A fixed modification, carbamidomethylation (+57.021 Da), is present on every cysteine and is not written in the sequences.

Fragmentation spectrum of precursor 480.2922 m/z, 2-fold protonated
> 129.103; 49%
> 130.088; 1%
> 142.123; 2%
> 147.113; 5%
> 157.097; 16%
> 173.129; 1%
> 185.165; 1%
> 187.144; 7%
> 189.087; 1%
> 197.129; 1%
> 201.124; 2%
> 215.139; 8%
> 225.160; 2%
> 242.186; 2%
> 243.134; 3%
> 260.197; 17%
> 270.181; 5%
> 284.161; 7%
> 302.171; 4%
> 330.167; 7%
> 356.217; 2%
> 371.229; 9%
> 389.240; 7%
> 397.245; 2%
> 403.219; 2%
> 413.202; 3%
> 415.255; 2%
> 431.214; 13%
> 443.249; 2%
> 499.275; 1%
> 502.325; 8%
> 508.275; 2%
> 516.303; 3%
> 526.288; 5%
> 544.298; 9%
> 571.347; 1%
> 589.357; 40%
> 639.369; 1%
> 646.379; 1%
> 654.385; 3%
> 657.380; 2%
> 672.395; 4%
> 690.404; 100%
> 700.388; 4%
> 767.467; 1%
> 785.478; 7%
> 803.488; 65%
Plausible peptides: {"GVITSLELK": "99%"}
Chemical formula: C43H78N10O14 | Precursor error: -0.1 ppm | Backbone bonds with an ion: 7 of 8 | Precursor neutral mass: 958.570 Da | Residues the ladder does not order: G1-V2
Labelled peaks:
147.113,y1+
260.197,y2+
389.240,y3+
502.325,y4+
589.357,y5+
690.404,y6+
803.488,y7+
157.097,b2+
270.181,b3+
371.229,b4+
571.347,b6+
700.388,b7+
130.088,y1-NH3+
672.395,y6-H2O+
785.478,y7-H2O+
129.103,a2+
242.186,a3+
173.129,internal SL-CO
187.144,internal IT-CO
189.087,internal TS
197.129,internal IT-H2O
201.124,internal SL
215.139,internal IT
243.134,internal LE
284.161,internal ITS-H2O
302.171,internal ITS
330.167,internal SLE
356.217,internal LEL
415.255,internal ITSL
431.214,internal TSLE
443.249,internal SLEL

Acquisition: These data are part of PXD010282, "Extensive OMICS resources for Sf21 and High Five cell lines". Organisms in this study: Spodoptera frugiperda and Trichoplusia ni. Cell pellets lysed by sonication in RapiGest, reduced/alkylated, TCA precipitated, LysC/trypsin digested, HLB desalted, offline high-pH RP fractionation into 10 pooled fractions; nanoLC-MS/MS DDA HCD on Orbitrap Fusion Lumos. Experimental condition: strain: High Five; material: cells; extract: tryptic peptides, high pH reversed-phase prefractionated; method: MaxQuant Andromeda peak list, HCD FTMS. Protease for the digest: trypsin. Peaks come from MaxQuant's processed lists, in which most multiply charged fragments are given as 1+.